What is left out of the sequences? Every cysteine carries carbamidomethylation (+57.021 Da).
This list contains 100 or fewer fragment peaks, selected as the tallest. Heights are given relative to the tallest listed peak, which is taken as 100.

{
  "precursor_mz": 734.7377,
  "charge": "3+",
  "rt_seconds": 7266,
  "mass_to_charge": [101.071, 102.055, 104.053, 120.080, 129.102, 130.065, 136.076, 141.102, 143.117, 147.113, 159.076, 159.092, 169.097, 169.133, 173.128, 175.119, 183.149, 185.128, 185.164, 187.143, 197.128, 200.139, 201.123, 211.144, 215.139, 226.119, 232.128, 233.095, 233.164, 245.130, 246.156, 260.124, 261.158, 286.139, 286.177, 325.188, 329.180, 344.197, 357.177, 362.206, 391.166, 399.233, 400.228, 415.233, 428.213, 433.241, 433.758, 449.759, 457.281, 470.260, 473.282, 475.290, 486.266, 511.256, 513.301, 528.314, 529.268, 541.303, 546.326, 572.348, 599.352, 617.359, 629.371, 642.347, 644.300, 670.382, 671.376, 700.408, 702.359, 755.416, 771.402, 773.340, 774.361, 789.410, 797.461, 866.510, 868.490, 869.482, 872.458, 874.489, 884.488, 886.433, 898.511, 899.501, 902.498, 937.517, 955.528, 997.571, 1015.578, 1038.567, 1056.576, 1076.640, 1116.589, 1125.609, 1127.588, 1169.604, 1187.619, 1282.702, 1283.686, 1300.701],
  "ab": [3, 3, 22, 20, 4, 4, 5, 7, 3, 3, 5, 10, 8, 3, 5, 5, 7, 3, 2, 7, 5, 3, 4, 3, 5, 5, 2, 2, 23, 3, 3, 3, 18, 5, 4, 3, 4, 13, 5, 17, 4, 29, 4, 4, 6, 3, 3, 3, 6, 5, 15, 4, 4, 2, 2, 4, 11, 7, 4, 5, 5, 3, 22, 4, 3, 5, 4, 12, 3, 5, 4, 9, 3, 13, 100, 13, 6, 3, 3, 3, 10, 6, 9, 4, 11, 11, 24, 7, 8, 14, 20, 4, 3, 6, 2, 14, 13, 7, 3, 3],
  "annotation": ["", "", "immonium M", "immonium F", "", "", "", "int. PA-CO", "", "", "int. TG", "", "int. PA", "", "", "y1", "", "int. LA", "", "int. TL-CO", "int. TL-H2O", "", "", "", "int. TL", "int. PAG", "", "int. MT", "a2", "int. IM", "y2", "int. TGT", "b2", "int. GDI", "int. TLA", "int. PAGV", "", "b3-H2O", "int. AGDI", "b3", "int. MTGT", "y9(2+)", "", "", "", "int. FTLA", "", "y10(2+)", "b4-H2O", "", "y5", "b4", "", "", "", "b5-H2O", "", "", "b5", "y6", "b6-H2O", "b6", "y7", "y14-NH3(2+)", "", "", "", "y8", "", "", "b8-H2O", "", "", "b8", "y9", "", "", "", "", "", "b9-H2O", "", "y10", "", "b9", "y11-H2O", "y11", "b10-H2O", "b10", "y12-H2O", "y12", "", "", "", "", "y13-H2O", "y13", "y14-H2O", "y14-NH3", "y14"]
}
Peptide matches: {"LFTLAAGDIIMTGTPAGVGAVAR": "99%"}
Elemental formula: C98H164N26O29S; Monoisotopic mass: 2201.1878 Da; Precursor error: +1.6 ppm; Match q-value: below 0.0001; Stretches of unproven order: L1-F2, G7-D8, G19-V21

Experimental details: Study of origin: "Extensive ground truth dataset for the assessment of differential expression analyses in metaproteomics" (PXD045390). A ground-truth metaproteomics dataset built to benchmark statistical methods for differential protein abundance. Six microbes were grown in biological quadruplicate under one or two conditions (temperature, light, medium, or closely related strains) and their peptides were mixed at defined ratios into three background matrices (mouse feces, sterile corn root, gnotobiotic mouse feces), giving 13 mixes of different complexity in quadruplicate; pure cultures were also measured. Protein cleavage by trypsin. Acquisition: HCD on Orbitrap Exploris 480.